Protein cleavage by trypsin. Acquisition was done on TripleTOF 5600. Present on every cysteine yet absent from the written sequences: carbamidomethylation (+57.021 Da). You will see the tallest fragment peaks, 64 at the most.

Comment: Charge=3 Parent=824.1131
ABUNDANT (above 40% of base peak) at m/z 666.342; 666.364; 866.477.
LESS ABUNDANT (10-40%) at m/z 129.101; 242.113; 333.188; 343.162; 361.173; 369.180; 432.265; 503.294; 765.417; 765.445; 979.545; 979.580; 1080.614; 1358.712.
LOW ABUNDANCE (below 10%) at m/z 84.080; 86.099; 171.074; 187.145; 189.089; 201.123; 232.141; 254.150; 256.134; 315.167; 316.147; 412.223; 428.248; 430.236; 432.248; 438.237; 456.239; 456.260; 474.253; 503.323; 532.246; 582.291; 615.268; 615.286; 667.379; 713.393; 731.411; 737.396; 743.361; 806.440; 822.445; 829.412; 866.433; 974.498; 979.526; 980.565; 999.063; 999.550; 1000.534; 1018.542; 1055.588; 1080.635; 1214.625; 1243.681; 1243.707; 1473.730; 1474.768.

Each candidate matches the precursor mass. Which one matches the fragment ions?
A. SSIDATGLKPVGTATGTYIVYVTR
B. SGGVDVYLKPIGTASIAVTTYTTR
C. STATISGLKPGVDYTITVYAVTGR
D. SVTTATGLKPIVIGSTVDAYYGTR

Chosen: C (STATISGLKPGVDYTITVYAVTGR). Matched b and y ions per candidate: 2 for A, 1 for B, 15 for C and 1 for D.

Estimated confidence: confident, 99%
Fragment annotation: Imm-K-NH3 = 84.080, Imm-L/I = 86.099, b2-H2O = 171.074, b2 = 189.089, int. IS = 201.123, y2 = 232.141, b3-H2O = 242.113, int. PGV = 254.150, y3 = 333.188, b4-H2O = 343.162, b4 = 361.173, int. PGVD = 369.180, y4 = 432.248, b5-H2O = 456.239, b5 = 474.253, y5 = 503.294, int. PGVDY = 532.246, y6 = 666.364, b8-H2O = 713.393, b15-H2O(2+) = 737.396, y7 = 765.417, y8 = 866.477, y9 = 979.545, y20(2+) = 1055.588, y10 = 1080.614, y11 = 1243.681, y12 = 1358.712, b15-H2O = 1473.730, b15-NH3 = 1474.768